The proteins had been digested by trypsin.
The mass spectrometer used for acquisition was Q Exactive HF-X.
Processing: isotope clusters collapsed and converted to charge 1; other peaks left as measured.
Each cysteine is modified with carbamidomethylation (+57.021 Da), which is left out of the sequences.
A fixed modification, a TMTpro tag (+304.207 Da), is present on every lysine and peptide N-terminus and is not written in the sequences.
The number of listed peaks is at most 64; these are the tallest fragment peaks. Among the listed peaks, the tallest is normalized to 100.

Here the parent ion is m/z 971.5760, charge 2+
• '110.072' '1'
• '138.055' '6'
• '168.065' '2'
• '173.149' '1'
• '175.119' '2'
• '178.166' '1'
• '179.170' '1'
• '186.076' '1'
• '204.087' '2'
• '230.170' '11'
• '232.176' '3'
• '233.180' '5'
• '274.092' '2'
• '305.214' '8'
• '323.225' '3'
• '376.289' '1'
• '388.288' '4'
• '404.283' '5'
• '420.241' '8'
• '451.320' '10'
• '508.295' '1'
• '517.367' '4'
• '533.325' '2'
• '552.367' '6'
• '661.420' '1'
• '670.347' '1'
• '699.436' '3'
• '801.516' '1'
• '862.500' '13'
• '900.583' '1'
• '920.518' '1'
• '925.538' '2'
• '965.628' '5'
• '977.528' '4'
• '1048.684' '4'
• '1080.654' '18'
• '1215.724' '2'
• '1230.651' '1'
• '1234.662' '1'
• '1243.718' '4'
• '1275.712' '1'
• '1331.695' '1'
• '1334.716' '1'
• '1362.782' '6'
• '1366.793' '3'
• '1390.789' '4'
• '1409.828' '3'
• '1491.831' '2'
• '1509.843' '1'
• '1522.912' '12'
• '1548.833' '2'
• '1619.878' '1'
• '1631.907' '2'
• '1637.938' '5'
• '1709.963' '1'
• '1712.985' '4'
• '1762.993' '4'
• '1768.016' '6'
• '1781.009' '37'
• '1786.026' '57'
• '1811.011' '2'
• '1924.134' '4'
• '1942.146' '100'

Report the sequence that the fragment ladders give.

The 2+ precursor at m/z 971.5760 corresponds to a neutral mass of 1941.137 Da.

y ladder (C-terminus first), start = water + proton (19.018):
y1 451.320: +432.302 = K(+304.21)
y2 552.367: +101.047 = T
y3 699.436: +147.069 = F
y4 862.500: +163.064 = Y
y5 977.528: +115.028 = D
y6 1409.828: +432.300 = K(+304.21)
y7 1522.912: +113.084 = L/I
Spacing between the final y ion and MH+: 419.23 = D with the terminal +304.21

b ions: N-terminus first, starting mass one proton (1.007):
b1 420.241: +419.234 = D with the terminal +304.21
b2 533.325: +113.084 = L/I
b3 965.628: +432.303 = K(+304.21)
b4 1080.654: +115.026 = D
b5 1243.718: +163.064 = Y
b6 1390.789: +147.071 = F
b7 1491.831: +101.042 = T
Last b ion to MH+ minus water: 432.30 = K(+304.21)

The peptide assignment is DLKDYFTK, for which the calculated mass is 1941.139 Da. Caveat: nothing in these steps tells L from I.

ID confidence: secure
Fragment ions:
1942.146: prec
1080.654: b4
862.500: y4
1522.912: y7
451.320: y1
305.214: intact tag
420.241: b1
1362.782: a6
552.367: y2
965.628: b3
1243.718: b5
1390.789: b6
977.528: y5
699.436: y3
1409.828: y6
1491.831: b7
533.325: b2
1215.724: a5
661.420: internal LKD